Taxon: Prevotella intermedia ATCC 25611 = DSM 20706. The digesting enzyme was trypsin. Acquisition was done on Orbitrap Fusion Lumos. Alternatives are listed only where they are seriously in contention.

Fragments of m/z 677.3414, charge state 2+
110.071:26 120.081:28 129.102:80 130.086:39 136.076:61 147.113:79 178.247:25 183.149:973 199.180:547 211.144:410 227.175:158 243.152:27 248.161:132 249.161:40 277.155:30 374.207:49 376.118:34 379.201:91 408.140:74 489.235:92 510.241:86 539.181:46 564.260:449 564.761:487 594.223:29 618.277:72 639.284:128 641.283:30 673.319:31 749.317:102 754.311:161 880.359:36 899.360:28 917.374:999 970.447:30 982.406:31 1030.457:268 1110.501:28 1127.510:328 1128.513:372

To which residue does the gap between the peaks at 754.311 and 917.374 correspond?
A residue mass of 163.063, that of tyrosine (Y), matches the observed gap of 163.063.

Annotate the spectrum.
y7 917.374 | int(LP-CO) 183.149 | a2 199.180 | y9²⁺ iso1 564.761 | y9²⁺ 564.260 | int(LP) 211.144 | y9 iso1 1128.513 | y9 1127.510 | y8 1030.457 | y6 754.311 | b2 227.175 | y2 248.161 | y5 639.284 | int(PIYDEM) 749.317 | int(PIYD) 489.235 | y3 379.201 | y4 510.241 | y1-H2O 129.102 | y1 147.113 | int(YDE) 408.140 | int(PIYDE) 618.277 | Y immonium 136.076 | int(PIY) 374.207 | int(YDEM) 539.181 | int(IY-CO) 249.161 | y1-NH3 130.086 | int(DEM) 376.118 | int(IY) 277.155 | y7-H2O 899.360

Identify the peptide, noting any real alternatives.
LLPIYDEMMTK
Estimated confidence: confident, 99%

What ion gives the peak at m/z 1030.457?
It is y8 at m/z 1030.457: the last 8 residues (IYDEMMTK), charge 1+.

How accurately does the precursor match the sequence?
Theory gives m/z 677.3433; the error is then -2.8 ppm.